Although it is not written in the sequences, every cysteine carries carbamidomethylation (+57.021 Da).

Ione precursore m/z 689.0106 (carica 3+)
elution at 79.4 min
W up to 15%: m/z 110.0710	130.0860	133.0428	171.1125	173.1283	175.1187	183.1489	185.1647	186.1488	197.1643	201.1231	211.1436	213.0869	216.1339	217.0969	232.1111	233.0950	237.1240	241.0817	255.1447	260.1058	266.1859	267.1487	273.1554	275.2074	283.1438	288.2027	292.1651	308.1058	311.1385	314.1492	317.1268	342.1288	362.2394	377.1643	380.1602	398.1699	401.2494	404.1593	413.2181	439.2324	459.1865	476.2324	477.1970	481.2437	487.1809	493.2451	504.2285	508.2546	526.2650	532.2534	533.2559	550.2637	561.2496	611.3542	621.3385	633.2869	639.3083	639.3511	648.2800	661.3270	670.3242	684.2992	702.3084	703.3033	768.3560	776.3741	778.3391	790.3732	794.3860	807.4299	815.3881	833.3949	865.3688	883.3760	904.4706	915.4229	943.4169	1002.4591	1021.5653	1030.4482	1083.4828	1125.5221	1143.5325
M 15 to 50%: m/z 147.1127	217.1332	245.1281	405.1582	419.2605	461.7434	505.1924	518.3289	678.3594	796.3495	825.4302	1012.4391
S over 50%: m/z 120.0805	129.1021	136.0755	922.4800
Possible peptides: {"[Gln->pyro-Glu]-QETYKYFSLPFCVGSKK": "confident"}
Modified residues: cyclisation to pyroglutamate on the N-terminus | Chemical formula: C97H141N21O27S | Monoisotopic mass: 2064.0026 Da | Precursor error: +3.5 ppm | Intensity explained: 81% | Source protein: Transmembrane 9 superfamily member 3 (TM9SF3, Q9HD45) | Protein's organism: Homo sapiens
Fragment matches: 120.0805: immonium F, 129.1021: y1-H2O, 130.0860: y1-NH3, 133.0428: immonium C(cam), 136.0755: immonium Y, 147.1127: y1, 173.1283: internal SL-CO, 183.1489: internal LP-CO, 201.1231: internal SL, 211.1436: internal LP, 213.0869: a2, 216.1339: internal SK, 217.1332: internal PF-CO, 232.1111: internal CV-CO, 241.0817: b2, 245.1281: internal PF, 255.1447: internal GSK-H2O, 260.1058: internal CV, 273.1554: internal GSK, 275.2074: y2, 283.1438: internal YF-CO, 292.1651: internal YK, 308.1058: internal FC, 311.1385: internal YF, 317.1268: internal CVG, 342.1288: b3, 362.2394: y3, 380.1602: internal YFS-H2O, 398.1699: internal YFS, 401.2494: y4-H2O, 404.1593: internal CVGS, 405.1582: internal PFC, 413.2181: y7^2+, 419.2605: y4, 439.2324: internal KYF, 461.7434: y8^2+, 477.1970: a4, 487.1809: b4-H2O, 504.2285: internal PFCV, 505.1924: b4, 518.3289: y5, 526.2650: internal KYFS, 561.2496: internal PFCVG, 633.2869: b5, 648.2800: internal PFCVGS, 661.3270: y6-NH3, 678.3594: y6, 768.3560: a6, 778.3391: b6-H2O, 796.3495: b6, 825.4302: y7, 904.4706: y8-H2O, 915.4229: a7, 922.4800: y8, 943.4169: b7, 1002.4591: a8, 1012.4391: b8-H2O, 1030.4482: b8, 1125.5221: b9-H2O, 1143.5325: b9

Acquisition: Source species: Homo sapiens. Recorded for this sample: clinical group: histologically normal; time: adult; material: rectum; extract: basic reversed-phase peptide fractionation; method: basic reversed-phase fractionation, LTQ Orbitrap Elite; fraction: 05. Proteolysis: trypsin. Fragmentation used: HCD.